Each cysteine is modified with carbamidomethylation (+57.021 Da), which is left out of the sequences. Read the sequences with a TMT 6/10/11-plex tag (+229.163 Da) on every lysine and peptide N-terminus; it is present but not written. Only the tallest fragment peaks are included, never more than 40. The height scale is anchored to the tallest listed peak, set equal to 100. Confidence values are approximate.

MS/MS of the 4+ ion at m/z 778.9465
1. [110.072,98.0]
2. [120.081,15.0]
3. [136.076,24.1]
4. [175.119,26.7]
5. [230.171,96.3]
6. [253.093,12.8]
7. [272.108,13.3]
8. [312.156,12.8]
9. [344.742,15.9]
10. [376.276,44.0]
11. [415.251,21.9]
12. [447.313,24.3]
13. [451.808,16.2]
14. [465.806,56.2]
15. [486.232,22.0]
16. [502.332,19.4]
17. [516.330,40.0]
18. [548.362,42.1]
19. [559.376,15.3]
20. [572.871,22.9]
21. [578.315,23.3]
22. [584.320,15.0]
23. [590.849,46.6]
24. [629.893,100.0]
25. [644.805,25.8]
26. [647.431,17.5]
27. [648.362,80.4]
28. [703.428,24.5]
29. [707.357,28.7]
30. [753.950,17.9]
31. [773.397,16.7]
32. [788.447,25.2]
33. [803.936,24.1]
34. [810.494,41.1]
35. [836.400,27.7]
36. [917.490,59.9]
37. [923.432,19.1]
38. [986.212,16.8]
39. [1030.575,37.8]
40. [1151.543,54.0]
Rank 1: TKIETLNFTPVDDRVDYVTAK
Probability: 0.99
Calculated mass: 3111.7425 Da
Explained intensity: 57%
Cleavages seen: 14 of 20
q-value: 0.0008
Taxon: Mus musculus
Residues whose order the peaks leave open: T1-K2, I3-E4, P10-D12, R14-D16
Interpreted peaks:
376.28,y1
447.31,y2
548.36,y3
647.43,y4
810.49,y5
590.85,y8^2
648.36,y9^2
803.94,y12^2
344.74,b2^2
465.81,b4^2
516.33,b5^2
572.87,b6^2
629.89,b7^2
703.43,b8^2
753.95,b9^2
312.16,PVD internal
486.23,VDDR internal
120.08,Imm-F
136.08,Imm-Y
230.17,cleaved tag

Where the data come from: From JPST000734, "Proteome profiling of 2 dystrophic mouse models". Sample from Mus musculus. Recorded for this sample: strain: C57BL/6 background; material: tibialis anterior muscle; health: mixed: healthy and Duchenne muscular dystrophy models; time: 16 weeks of age; multiplexed genotypes: wild type, mdx, mdx52 (3 mice each); fraction: IEF fraction 71. The protease used was trypsin. MS instrument: Q Exactive | fragmentation: HCD.